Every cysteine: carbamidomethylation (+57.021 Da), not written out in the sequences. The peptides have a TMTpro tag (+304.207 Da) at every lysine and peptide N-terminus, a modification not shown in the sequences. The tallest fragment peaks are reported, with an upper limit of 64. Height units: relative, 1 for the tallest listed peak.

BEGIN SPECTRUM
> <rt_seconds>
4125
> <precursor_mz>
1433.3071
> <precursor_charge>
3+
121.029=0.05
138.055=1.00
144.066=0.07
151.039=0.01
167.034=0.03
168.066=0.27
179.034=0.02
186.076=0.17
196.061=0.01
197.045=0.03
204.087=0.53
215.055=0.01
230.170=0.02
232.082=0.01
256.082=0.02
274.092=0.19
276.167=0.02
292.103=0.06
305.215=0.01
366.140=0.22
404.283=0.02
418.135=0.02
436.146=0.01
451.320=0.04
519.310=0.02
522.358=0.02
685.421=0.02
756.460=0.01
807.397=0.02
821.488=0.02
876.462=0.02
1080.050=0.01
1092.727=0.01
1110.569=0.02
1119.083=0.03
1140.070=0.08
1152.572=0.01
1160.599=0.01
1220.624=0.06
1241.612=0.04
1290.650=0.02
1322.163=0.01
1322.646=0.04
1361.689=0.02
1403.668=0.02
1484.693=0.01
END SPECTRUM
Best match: VDLEDFENNTAYAK, glycosylated (about 2061 Da of glycan, composition uncertain)
Confidence: highly likely
Observed mass: 4296.899 Da
Peak assignments:
ion	m/z
HexNAc fragment oxonium	138.055
HexNAc oxonium	204.087
HexNAc-2H2O oxonium	168.066
HexHexNAc oxonium	366.140
HexNAc-H2O oxonium	186.076
HexNAc fragment oxonium	144.066
Y1^2+	1220.624
y1	451.320
Y0^2+	1119.083
b1	404.283
y2	522.358
y3	685.421
b5	876.462
b2	519.310
intact tag	305.215
Y2^2+	1322.163
y4	756.460
b7	1152.572

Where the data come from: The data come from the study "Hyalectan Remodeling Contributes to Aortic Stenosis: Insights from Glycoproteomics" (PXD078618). Sample from Homo sapiens. Guanidine HCl extracts of valve leaflets; reduction, alkylation, trypsin/LysC digestion, C18 cleanup, TMTpro 16plex labelling, HILIC-Z glycopeptide enrichment into 16 fractions; nanoLC C18 on Orbitrap Ascend with HCD-alt-EThcD. The sample: material: aortic valve leaflet; extract: guanidine HCl extract, glycopeptide enriched (HILIC-Z); multiplexed groups: control valve, noncalcified and calcified regions of diseased valve, pooled reference. Protease used: trypsin. Instrument: Orbitrap Ascend; fragmentation: HCD.